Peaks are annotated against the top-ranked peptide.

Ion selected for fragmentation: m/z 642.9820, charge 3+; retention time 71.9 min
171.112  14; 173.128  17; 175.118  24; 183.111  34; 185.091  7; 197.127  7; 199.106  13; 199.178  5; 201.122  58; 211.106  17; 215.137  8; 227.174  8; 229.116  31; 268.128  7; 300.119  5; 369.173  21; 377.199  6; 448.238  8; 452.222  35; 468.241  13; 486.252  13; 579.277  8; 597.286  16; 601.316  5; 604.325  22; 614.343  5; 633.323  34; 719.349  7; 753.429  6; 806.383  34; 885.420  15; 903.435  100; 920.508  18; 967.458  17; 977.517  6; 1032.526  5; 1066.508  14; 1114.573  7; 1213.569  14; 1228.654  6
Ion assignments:
171.112 → internal VA
185.091 → internal PS
197.127 → internal VP
199.106 → internal PT
201.122 → a2
211.106 → b2-H2O
229.116 → b2
300.119 → internal PSD
377.199 → y3
448.238 → y4
452.222 → y9++
486.252 → internal PTSTV
597.286 → b6-H2O
604.325 → y6
633.323 → internal PTSTVF
719.349 → y7
806.383 → y8
885.420 → y9-H2O
903.435 → y9
1066.508 → y10
1213.569 → y11
Assignment: (ac)-SVPTSTVFYPSDGVATEK
ID confidence: confident
Mods: acetylation on the N-terminus
Calculated mass: 1925.9258 Da
Share of listed intensity explained: 68%
Bond coverage: 9 of 17
Taxon: Homo sapiens

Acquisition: This one is from Homo sapiens. Sample details: material: monocyte culture supernatant (secretome); method: SDS-PAGE in-gel digest, nanoLC-MS/MS Q Exactive HCD, label-free. Protease used: trypsin. The fragments were produced by HCD.